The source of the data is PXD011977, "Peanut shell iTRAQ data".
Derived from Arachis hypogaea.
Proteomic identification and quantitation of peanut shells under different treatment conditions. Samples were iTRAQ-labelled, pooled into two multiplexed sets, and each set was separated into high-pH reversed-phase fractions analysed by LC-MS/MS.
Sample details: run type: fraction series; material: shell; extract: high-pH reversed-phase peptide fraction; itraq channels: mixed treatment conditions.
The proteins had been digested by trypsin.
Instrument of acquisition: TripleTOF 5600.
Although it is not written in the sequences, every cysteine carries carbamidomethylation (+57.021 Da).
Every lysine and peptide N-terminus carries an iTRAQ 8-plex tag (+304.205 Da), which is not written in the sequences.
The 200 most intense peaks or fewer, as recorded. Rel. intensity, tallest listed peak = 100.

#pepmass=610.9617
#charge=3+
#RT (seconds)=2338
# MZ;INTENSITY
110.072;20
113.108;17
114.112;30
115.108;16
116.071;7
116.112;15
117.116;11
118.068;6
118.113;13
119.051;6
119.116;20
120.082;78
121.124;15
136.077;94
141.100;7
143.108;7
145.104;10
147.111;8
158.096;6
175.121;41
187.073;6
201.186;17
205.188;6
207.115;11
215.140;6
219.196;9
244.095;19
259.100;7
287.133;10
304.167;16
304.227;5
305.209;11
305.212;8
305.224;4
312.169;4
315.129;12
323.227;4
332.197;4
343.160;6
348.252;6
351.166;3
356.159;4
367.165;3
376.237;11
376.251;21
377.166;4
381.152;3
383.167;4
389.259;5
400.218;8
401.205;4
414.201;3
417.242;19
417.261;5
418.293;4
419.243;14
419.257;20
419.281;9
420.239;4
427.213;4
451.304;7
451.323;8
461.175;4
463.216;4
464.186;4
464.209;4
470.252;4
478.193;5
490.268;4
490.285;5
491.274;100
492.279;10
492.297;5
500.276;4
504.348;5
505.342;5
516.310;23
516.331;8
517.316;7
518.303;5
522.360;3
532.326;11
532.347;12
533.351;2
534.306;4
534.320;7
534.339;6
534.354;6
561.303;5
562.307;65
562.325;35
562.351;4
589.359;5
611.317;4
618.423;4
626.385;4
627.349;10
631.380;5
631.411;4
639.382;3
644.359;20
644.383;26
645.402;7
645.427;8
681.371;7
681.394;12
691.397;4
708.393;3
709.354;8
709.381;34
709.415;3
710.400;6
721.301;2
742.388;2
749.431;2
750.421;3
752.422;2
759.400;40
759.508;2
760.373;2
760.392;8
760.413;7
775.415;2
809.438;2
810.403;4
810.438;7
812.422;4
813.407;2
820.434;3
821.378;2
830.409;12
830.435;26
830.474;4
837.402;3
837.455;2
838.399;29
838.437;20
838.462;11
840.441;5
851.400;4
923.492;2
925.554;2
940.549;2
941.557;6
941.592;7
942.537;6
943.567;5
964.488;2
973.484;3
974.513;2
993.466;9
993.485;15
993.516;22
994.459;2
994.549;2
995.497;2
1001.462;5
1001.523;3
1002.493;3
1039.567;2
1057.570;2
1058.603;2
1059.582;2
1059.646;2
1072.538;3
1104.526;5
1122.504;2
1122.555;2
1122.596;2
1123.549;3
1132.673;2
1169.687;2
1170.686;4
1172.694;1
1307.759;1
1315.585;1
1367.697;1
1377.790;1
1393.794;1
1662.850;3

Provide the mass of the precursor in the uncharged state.
It comes to 1829.863 Da, via (m/z − 1.00728) × 3.

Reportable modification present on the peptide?
No.

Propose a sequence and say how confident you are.
ADAFEYADQVLER (near certain, 99%)

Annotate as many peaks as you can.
[(175.121, "y1 +R"), (304.167, "y2 +E"), (417.242, "y3 +L"), (516.310, "y4 +V"), (644.383, "y5 +Q"), (759.400, "y6 +D"), (830.435, "y7 +A"), (993.485, "y8 +Y"), (1122.555, "y9 +E"), (376.251, "b1 +A"), (491.274, "b2 +D"), (562.307, "b3 +A"), (709.381, "b4 +F"), (838.437, "b5 +E"), (1072.538, "b7 +YA"), (1315.585, "b9 +DQ"), (287.133, "y2-NH3"), (400.218, "y3-NH3"), (627.349, "y5-NH3"), (812.422, "y7-H2O"), (813.407, "y7-NH3"), (1104.526, "y9-H2O"), (348.252, "a1"), (534.320, "a3"), (187.073, "internal-DA"), (244.095, "internal-DQ"), (315.129, "internal-ADQ"), (343.160, "internal-DQV"), (478.193, "internal-YADQ"), (136.077, "Imm-Y"), (305.212, "tag ion"), (113.108, "reporter"), (114.112, "reporter"), (115.108, "reporter"), (116.112, "reporter"), (117.116, "reporter"), (118.113, "reporter"), (119.116, "reporter"), (492.279, "b2 M+1"), (517.316, "y4 M+1")]

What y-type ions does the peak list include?
y1, y2, y3, y4, y5, y6, y7, y8 and y9.

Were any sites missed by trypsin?
No.

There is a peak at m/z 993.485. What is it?
m/z 993.485 represents y8, namely the last 8 residues (YADQVLER), charge 1+.